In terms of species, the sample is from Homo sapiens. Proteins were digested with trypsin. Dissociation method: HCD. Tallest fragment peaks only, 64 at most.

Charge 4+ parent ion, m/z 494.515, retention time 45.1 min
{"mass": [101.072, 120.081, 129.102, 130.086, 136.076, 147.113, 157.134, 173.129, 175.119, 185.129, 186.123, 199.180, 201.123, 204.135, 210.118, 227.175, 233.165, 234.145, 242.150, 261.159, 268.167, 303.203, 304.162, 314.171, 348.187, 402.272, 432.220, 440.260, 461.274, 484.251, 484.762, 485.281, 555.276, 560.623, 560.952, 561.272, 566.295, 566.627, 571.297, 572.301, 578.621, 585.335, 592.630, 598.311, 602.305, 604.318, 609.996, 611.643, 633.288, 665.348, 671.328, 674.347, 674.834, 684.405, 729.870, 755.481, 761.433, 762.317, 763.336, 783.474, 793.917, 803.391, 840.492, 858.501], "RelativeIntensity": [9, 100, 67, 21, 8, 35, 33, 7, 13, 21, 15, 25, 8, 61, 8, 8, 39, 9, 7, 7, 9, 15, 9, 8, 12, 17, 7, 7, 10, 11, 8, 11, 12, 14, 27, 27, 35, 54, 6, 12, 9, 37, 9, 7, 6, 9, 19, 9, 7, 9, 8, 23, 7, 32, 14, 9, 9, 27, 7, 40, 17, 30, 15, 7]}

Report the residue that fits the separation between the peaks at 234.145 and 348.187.
They sit 114.042 apart, and that matches asparagine (N) (residue mass 114.043).

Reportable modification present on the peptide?
No modification to report.

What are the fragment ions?
147.113: y1 +K
234.145: y2 +S
348.187: y3 +N
461.274: y4 +L
665.348: y11^2+
729.870: y12^2+ +E
793.917: y13^2+ +K
572.301: y14^3+ +Q
609.996: y15^3+ +L
261.159: b2 +FL
129.102: y1-H2O
130.086: y1-NH3
233.165: a2
484.251: int. QQLN
101.072: imm(Q)
120.081: imm(F)

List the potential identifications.
FLQKEEQRAQQQLNSK
Conf.: 99%
Other contenders: n/a

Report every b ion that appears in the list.
b2.

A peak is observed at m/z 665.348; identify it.
Ion: y11^2+. m/z: 665.348. Corresponds to the last 11 residues (EQRAQQQLNSK), charge 2+.